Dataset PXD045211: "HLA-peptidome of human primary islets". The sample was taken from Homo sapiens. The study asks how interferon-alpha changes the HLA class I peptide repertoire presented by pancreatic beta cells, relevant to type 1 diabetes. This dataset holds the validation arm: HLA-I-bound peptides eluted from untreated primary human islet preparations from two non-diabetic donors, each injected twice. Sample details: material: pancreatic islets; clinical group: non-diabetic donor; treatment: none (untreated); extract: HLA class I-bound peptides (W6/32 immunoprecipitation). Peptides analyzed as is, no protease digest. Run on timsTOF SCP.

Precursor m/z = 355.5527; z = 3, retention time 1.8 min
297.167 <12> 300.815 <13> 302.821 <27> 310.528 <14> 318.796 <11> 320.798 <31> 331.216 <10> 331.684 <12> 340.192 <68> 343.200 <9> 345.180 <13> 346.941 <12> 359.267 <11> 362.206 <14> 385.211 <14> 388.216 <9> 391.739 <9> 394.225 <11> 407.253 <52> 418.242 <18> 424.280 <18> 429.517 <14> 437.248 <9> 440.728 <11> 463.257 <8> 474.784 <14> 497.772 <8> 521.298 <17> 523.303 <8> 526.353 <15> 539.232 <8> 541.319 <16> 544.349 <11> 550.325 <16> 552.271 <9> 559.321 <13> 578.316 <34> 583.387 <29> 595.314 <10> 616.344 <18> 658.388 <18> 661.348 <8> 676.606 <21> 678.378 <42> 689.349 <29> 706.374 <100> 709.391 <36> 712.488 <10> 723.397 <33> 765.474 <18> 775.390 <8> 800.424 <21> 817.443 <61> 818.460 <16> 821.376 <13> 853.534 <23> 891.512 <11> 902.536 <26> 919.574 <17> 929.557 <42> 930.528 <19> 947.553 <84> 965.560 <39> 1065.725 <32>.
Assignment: RIHNGQKLV
Confidence in the match: almost certain, 99%
Modifications: none; Calculated mass: 1063.6251 Da; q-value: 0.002; From protein: F-box only protein 3 (FBXO3, Q9UK99); Neutral mass: 1063.636 Da; Residues whose order the peaks leave open: R1-H3, K7-L8
Identified fragments: [(345.180, "b6-NH3++"), (359.267, "y3+"), (407.253, "b3+"), (521.298, "b4+"), (544.349, "y5+"), (550.325, "a5+"), (578.316, "b5+"), (658.388, "y6+"), (678.378, "a6+"), (689.349, "b6-NH3+"), (706.374, "b6+"), (817.443, "b7-NH3+"), (818.460, "b7-NH3+ isotope"), (891.512, "y8-NH3+"), (929.557, "b8-H2O+"), (930.528, "b8-NH3+"), (947.553, "b8+")]